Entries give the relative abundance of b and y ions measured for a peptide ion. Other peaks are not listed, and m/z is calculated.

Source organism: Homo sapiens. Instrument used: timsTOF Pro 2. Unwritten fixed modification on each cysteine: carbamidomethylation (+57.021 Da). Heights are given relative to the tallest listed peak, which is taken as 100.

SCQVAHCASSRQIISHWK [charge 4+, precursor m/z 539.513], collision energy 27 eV
333.192; 100 "y2+"
376.129; 26 "b3+"
470.251; 33 "y3+"
546.234; 58 "b5+"
557.283; 35 "y4+"
621.341; 50 "y10++"
656.860; 54 "y11++"
670.367; 19 "y5+"
736.875; 67 "y12++"
783.451; 29 "y6+"
805.404; 65 "y13++"
840.923; 46 "y14++"
843.396; 71 "b15++"
890.457; 39 "y15++"
911.510; 24 "y7+"

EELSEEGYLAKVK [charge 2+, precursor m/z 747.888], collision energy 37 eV
246.181; 30 "y2+"
259.092; 38 "b2+"
372.177; 42 "b3+"
374.276; 100 "y3+"
445.313; 59 "y4+"
459.209; 20 "b4+"
558.397; 36 "y5+"
588.251; 32 "b5+"
721.461; 30 "y6+"
774.315; 27 "b7+"
778.482; 29 "y7+"
907.525; 19 "y8+"
937.379; 29 "b8+"
1036.567; 29 "y9+"
1050.463; 30 "b9+"
1121.500; 30 "b10+"
1123.599; 25 "y10+"
1236.683; 69 "y11+"

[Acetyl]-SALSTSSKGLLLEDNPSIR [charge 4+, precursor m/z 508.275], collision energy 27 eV
544.303; 100 "b11++"
721.404; 51 "y13++"
815.444; 94 "y15++"
828.428; 50 "b16++"
858.960; 70 "y16++"

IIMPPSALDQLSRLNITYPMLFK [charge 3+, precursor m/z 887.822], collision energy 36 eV
227.175; 31 "b2+"
294.181; 19 "y2+"
358.216; 61 "b3+"
407.265; 29 "y3+"
455.269; 29 "b4+"
563.802; 28 "y9++"
635.359; 30 "y5+"
698.394; 19 "y11++"
710.391; 21 "b7+"
768.434; 42 "b14++"
798.422; 7 "y6+"
823.475; 8 "b8+"
862.482; 19 "y14++"
881.998; 24 "b16++"
899.470; 21 "y7+"
976.537; 34 "y16++"
1012.554; 7 "y8+"
1055.572; 26 "y18++"
1104.098; 17 "y19++"
1152.625; 100 "y20++"
1218.145; 48 "y21++"
1274.687; 31 "y22++"